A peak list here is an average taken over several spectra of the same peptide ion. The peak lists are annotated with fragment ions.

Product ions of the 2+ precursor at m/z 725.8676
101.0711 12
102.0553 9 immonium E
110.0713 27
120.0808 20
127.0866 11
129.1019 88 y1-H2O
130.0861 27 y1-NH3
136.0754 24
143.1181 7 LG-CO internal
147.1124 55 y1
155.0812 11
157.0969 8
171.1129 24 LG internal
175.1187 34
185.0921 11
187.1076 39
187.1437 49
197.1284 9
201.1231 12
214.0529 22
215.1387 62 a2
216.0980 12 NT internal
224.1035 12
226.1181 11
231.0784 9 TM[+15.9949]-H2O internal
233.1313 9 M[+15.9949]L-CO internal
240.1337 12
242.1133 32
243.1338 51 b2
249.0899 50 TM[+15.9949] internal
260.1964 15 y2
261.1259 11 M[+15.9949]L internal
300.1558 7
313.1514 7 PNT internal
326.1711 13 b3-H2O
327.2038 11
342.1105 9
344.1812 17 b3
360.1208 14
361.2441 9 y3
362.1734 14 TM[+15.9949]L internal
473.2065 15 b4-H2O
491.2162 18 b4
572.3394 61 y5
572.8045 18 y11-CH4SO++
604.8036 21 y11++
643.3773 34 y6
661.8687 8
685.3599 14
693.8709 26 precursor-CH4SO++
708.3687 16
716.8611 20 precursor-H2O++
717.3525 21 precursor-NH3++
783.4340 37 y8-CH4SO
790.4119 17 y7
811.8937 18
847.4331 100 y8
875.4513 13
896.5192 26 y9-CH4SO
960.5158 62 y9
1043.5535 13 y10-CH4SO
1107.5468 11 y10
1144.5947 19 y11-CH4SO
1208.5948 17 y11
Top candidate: IETM[+15.9949]LGM[+15.9949]APNTLK, near certain, 99%
Formula: C61H107N15O21S2
Share of listed intensity explained: 69%
Cleavages seen: 10 of 12
From protein: Malate synthase G (glcB, P37330)
Position in protein: 409-421
Protein's organism: Escherichia coli

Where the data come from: The sample is from Escherichia coli. Fragmentation method: HCD.